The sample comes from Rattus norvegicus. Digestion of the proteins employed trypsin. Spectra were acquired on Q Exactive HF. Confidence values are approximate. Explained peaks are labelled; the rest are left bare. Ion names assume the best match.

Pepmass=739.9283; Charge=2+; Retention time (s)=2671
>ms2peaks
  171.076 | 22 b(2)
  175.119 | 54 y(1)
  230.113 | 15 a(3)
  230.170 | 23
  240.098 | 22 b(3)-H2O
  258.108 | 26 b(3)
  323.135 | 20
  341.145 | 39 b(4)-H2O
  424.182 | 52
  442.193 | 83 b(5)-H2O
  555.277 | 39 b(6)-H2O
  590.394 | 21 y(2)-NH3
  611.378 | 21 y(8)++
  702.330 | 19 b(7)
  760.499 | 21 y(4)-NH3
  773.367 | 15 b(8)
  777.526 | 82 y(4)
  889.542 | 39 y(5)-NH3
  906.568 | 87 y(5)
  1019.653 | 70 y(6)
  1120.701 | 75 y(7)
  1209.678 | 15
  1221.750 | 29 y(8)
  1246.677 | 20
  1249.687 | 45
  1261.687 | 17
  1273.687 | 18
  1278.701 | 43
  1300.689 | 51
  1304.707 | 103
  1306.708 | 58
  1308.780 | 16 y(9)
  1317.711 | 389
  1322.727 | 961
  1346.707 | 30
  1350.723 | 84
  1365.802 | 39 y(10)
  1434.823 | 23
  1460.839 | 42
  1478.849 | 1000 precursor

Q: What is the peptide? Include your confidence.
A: (+42.01)-AGSTTIEAVK(+304.21)R
Posterior probability: 99%

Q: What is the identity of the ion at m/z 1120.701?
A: m/z 1120.701 is y(7): the last 7 residues (TIEAVKR), charge 1+.

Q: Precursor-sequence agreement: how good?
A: Error in ppm: -0.3 (calculated m/z 739.9285).

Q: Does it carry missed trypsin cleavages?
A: Count: 1. Location: after K10.